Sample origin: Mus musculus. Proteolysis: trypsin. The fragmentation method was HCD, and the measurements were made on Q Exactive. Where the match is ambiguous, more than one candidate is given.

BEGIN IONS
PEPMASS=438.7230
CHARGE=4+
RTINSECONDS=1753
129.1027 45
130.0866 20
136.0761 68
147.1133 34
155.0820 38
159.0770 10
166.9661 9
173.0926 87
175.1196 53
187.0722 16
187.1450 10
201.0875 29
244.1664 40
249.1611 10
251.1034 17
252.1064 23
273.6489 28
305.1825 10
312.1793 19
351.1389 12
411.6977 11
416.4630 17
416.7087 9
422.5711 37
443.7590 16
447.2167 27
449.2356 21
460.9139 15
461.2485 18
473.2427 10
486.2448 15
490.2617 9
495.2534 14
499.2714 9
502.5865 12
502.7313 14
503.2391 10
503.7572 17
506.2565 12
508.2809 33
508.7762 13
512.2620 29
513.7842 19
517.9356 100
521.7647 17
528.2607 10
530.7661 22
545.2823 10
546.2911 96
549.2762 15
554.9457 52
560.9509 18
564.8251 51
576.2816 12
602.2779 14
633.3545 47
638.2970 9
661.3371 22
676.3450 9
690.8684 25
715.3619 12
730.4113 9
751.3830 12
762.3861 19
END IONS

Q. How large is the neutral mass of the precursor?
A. The neutral mass is 1750.863 Da, from (m/z − 1.00728) × 4.

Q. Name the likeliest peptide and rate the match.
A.
1) AEGNDHIERALPHHR: 99%

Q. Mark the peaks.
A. 175.1196 y1; 312.1793 y2; 449.2356 y3; 546.2911 y4; 273.6489 y4^2; 730.4113 y6; 443.7590 y7^2; 508.2809 y8^2; 564.8251 y9^2; 633.3545 y10^2; 422.5711 y10^3; 690.8684 y11^2; 460.9139 y11^3; 517.9356 y13^3; 560.9509 y14^3; 201.0875 b2; 499.2714 y8-H2O^2; 502.7313 b9-H2O^2; 173.0926 a2; 159.0770 int. EG-CO; 187.0722 int. EG; 461.2485 y11^3 13C